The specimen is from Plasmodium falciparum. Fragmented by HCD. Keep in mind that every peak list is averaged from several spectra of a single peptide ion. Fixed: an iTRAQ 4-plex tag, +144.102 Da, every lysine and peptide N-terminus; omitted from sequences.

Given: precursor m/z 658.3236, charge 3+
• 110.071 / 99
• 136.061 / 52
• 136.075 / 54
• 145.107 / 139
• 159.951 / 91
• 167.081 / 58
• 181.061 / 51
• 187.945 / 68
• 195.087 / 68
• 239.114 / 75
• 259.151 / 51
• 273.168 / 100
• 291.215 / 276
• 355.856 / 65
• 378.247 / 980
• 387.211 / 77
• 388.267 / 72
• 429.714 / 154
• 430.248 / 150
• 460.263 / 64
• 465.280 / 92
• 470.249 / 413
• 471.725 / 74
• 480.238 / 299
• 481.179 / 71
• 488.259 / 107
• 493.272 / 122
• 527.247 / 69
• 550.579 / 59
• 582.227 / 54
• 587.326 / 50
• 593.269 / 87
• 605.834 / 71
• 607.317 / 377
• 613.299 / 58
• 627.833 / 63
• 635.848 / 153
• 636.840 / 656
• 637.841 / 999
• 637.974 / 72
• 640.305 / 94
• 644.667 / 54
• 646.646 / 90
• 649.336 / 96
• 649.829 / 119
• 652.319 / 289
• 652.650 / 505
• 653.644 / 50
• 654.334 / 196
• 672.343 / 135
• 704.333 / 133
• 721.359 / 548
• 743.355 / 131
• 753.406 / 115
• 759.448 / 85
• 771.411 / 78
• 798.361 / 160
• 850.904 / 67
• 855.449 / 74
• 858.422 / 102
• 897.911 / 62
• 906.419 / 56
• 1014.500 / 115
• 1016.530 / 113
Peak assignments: 291.22 -> y1 +K | 378.25 -> y2 +S | 493.27 -> y3 +D | 607.32 -> y4 +N | 721.36 -> y5 +N | 858.42 -> y6 +H | 429.71 -> y6++ | 480.24 -> y7++ +T | 743.36 -> y12++ | 850.90 -> y14++ +NT | 273.17 -> b1 +Q | 387.21 -> b2 +N | 488.26 -> b3 +T | 672.34 -> b5 +PS | 771.41 -> b6 +V | 1014.50 -> b8 +QD | 798.36 -> b13++ | 704.33 -> y5-NH3 | 471.73 -> y7-NH3++ | 593.27 -> y9-NH3++ | 470.25 -> b3-H2O | 654.33 -> b5-H2O | 753.41 -> b6-H2O | 460.26 -> a3 | 652.32 -> p-H2O+++ | 652.65 -> p-NH3+++ | 239.11 -> internal TH | 481.18 -> internal HNND | 527.25 -> internal PSVQD | 110.07 -> immonium H | 145.11 -> cleaved tag
First choice: QNTPSVQDTHNNDSK
How sure: 99%
Modifications: only the fixed ones | Elemental formula: C74[13C]6H129N25[15N]2O31 | Monoisotopic mass: 1971.9490 Da | Share of listed intensity explained: 61% | Backbone bonds with an ion: 12 of 14 | Order not fixed by the main ion series: P4-S5, Q7-D8